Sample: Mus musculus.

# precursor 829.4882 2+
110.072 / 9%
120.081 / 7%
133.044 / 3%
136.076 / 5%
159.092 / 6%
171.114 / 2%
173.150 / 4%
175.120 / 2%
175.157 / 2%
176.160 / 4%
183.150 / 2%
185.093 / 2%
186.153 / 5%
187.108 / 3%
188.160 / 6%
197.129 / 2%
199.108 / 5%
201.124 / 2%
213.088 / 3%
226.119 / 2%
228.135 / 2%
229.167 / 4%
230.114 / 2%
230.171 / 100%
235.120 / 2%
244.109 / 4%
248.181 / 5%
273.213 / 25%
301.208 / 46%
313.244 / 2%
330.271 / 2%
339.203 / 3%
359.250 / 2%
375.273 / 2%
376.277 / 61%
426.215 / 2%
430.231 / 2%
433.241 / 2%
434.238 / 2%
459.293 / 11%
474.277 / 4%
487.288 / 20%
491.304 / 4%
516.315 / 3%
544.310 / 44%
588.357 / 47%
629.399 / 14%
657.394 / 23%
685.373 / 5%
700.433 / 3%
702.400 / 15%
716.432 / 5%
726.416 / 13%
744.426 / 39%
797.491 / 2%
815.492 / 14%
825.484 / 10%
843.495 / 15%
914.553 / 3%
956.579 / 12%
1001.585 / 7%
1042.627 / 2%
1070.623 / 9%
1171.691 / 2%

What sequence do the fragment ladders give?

For precursor m/z 829.4882 and charge 2+: neutral mass 1656.962 Da.

y series read C-terminus first; origin at water plus a proton (19.018):
y1 376.277: +357.259 = K(+229.16)
y2 491.304: +115.027 = perhaps D
y3 588.357: +97.053 = P
y4 702.400: +114.043 = N
y5 815.492: +113.092 = L/I
y6 914.553: +99.061 = V
y7 1001.585: +87.032 = S
y9 1171.691: +170.106 = perhaps A + V, or G + L/I (order unknown)
Last y ion to whole peptide (MH+): 486.28 = perhaps A + W, or E + Q, after taking off the terminal +229.16 (order unknown)

b series, read from the N-terminus, starting from a proton (1.007):
b1 301.208: +300.201 = A with the terminal +229.16
b2 487.288: +186.080 = W
b3 544.310: +57.022 = G
b4 657.394: +113.084 = L/I
b5 744.426: +87.032 = S
b6 843.495: +99.069 = V
b7 956.579: +113.084 = L/I
b8 1070.623: +114.044 = N
Final b -> MH+ less water: 569.34 = residues not identified by this step

These singly charged ions give only part of the sequence: (tmt)-AWGLSVLNP{115.027}K(tmt). Any L could be I.

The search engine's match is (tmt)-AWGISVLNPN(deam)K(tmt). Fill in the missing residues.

- N(deam): calculated 115.027, observed 115.027
The peptide's calculated mass is 1656.960 Da.

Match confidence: 99%
Ion assignments: {"imm. W": 159.092, "int GI": 171.114, "int PN(deam)-CO": 185.093, "int SV": 187.108, "int IS": 201.124, "int PN(deam)": 213.088, "int LN": 228.135, "tag ion": 230.171, "int WG": 244.109, "a1": 273.213, "b1": 301.208, "y1-NH3": 359.250, "y1": 376.277, "a2": 459.293, "y2-NH3": 474.277, "b2": 487.288, "y2": 491.304, "a3": 516.315, "b3": 544.310, "y3": 588.357, "a4": 629.399, "b4": 657.394, "y4-NH3": 685.373, "y4": 702.400, "a5": 716.432, "b5-H2O": 726.416, "b5": 744.426, "y5": 815.492, "b6-H2O": 825.484, "b6": 843.495, "y6": 914.553, "b7": 956.579, "y7": 1001.585, "a8": 1042.627, "b8": 1070.623, "y9": 1171.691}